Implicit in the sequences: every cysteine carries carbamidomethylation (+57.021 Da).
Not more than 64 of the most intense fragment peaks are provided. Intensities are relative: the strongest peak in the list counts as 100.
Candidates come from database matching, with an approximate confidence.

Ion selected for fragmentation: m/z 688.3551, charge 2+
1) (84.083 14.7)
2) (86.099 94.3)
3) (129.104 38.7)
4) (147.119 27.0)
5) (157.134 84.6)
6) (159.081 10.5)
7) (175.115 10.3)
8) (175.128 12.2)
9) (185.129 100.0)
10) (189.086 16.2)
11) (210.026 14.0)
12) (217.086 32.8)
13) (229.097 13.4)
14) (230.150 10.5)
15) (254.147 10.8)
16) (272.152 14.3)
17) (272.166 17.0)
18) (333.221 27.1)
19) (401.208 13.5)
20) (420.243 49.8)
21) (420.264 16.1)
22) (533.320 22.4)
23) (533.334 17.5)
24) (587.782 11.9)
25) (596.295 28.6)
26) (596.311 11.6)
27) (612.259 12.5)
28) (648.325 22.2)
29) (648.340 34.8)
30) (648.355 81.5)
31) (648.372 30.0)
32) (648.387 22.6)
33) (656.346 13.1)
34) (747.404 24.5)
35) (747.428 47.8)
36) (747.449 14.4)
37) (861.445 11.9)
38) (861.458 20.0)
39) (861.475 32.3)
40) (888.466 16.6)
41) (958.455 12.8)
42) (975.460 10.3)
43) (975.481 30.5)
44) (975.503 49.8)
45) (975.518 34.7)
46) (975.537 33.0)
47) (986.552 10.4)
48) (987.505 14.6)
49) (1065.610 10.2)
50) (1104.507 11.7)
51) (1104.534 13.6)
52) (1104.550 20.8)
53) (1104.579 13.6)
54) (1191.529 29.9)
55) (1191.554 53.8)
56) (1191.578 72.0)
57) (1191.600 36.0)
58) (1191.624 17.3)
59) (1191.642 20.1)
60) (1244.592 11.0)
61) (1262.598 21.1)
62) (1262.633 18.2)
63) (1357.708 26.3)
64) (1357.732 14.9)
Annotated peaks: 185.129 (b2), 86.099 (imm(L/I)), 157.134 (a2), 648.355 (y6), 1191.578 (y11), 420.243 (y4), 747.428 (y7), 129.104 (y1-H2O), 975.518 (y9), 861.475 (y8), 596.295 (y11++), 1104.550 (y10), 1262.633 (y12), 533.334 (y5), 401.208 (b4), 612.259 (b6-NH3), 587.782 (y11-NH3++), 1244.592 (y12-H2O), 254.147 (b3-H2O)
Plausible peptides:
  LASENNVDLSSVK 0.99
Mods: none
Molecular formula: C57H98N16O23
Precursor mass error: -2.5 ppm
Bond coverage: 9 of 12
Precursor neutral mass: 1374.696 Da

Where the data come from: Taxon: Streptomyces globisporus. Experimental condition: material: mycelium; setting: rhizosphere isolate of wild medicinal plants; medium: ISP-4 broth; time: 3 days growth; extract: intracellular proteins, tryptic digest. Protein cleavage by trypsin. Spectra were acquired on TripleTOF 5600.